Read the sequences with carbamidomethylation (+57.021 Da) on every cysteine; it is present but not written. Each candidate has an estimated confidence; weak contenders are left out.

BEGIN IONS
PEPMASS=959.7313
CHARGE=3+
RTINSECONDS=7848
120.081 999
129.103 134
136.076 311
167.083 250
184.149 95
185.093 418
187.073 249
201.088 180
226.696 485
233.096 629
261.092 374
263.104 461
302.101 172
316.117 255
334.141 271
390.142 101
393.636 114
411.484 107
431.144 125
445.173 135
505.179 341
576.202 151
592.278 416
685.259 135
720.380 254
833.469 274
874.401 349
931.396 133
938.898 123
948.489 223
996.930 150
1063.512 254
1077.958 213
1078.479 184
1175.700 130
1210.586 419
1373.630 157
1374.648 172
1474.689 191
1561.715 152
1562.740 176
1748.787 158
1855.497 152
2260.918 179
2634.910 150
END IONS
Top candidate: EMFDAEYDEGESTYFDDLKGEMQK (confidence 99%)
Theoretical neutral mass: 2876.1681 Da
Error: +1.4 ppm
Share of listed intensity explained: 69%
Backbone bonds with an ion: 12 of 23
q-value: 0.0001
Species: Homo sapiens
Peak identities:
120.081 immonium F
233.096 a2
263.104 internal-FD
1210.586 y10
592.278 y5
261.092 b2
874.401 y15++
505.179 b4-H2O
136.076 immonium Y
833.469 y7
334.141 internal-FDA
316.117 internal-DAE
1063.512 y9
720.380 y6
187.073 internal-DA
948.489 y8
1077.958 y18++
1474.689 y12
201.088 internal-AE
302.101 internal-DEG
1373.630 y11
1561.715 y13
576.202 b5-H2O
129.103 y1-H2O
431.144 internal-DEGE
390.142 b3-H2O

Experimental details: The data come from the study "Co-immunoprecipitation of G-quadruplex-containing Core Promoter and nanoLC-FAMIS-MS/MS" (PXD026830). The sample was prepared from Homo sapiens. Experimental condition: strain: HEK293T; material: nuclear extract; extract: pull-down with biotinylated G4-containing core promoter DNA; treatment: vehicle (DMSO). The protease here was trypsin. Spectra from Orbitrap Exploris 480, fragmentation method HCD.